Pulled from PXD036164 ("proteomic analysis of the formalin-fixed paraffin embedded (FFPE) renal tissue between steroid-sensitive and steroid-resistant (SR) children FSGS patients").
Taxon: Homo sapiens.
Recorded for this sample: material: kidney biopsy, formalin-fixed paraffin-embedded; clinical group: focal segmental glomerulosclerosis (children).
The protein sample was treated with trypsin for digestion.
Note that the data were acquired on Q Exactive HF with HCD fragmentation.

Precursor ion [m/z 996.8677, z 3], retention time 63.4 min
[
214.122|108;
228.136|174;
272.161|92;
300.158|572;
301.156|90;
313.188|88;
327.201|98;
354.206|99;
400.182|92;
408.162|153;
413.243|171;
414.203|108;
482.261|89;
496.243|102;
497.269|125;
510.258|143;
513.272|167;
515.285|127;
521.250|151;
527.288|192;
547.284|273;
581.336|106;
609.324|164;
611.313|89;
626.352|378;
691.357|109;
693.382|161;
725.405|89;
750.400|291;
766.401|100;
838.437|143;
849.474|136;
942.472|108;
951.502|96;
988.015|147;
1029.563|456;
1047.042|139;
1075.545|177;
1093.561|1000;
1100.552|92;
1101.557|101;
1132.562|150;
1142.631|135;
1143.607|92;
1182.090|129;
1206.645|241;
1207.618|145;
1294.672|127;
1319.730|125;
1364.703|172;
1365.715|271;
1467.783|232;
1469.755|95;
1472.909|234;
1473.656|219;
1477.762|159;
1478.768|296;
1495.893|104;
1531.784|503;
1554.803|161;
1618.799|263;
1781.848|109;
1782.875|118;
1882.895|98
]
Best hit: ADIINVVNGPITYSPDILPM[Oxidation]VGPHQGVR (very strong)
Mods: oxidation on M20
Chemical formula: C133H214N36O40S
Bond coverage: 15 of 27
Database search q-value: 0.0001
Labelled peaks: 228.14 internal IN; 272.16 a3; 300.16 b3; 313.19 internal NVV; 327.20 internal INV; 413.24 b4; 510.26 b5-NH3; 515.29 y10-CH4SO^2; 527.29 b5; 547.28 y10^2; 609.32 b6-NH3; 626.35 b6; 693.38 y6; 725.41 b7; 750.40 y7; 766.40 y14^2; 849.47 y8; 1029.56 y10-CH4SO; 1047.04 y19^2; 1075.55 y20^2; 1093.56 y10; 1132.56 y21^2; 1182.09 y22^2; 1206.65 y11; 1319.73 y12; 1531.78 y14; 1554.80 b15